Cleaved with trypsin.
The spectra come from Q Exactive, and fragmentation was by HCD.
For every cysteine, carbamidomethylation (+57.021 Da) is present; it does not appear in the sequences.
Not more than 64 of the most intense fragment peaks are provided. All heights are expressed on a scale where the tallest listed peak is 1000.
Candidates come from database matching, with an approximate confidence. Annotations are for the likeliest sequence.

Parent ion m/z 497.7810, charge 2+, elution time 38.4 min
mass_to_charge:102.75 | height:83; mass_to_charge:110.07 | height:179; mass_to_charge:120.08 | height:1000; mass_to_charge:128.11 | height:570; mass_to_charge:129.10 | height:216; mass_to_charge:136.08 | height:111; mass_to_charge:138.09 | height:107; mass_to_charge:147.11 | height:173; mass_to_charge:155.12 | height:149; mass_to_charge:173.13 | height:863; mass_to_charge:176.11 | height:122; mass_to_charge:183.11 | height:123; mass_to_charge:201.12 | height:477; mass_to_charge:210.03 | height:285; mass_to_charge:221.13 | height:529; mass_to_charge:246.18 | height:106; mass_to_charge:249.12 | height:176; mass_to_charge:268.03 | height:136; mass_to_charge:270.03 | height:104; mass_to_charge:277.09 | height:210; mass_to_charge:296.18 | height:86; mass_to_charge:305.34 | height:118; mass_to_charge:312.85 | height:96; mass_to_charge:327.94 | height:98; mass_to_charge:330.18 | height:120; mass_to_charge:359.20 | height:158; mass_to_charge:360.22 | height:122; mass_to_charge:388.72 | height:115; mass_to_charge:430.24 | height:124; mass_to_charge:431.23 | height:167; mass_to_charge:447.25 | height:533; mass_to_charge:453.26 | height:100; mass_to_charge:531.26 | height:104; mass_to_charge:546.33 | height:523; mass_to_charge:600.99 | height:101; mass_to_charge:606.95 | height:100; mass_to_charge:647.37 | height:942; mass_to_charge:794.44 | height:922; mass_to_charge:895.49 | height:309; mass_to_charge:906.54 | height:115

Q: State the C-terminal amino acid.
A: Lysine, written K.

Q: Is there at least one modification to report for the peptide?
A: None.

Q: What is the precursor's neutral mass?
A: The value is 993.547 Da, the product of (m/z − 1.00728) and 2.

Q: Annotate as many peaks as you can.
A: 120.08 Imm-F, 129.10 y1-H2O+, 147.11 y1+, 173.13 a2+, 183.11 b2-H2O+, 201.12 b2+, 221.13 int. TF-CO, 246.18 y2+, 249.12 int. TF, 330.18 b3-H2O+, 360.22 y3+, 388.72 y7-H2O++, 431.23 b4-H2O+, 447.25 y4+, 546.33 y5+, 647.37 y6+, 794.44 y7+, 895.49 y8+

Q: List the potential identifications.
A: VTFTVSNVK
Conf.: 0.99

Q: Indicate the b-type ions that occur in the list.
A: b2.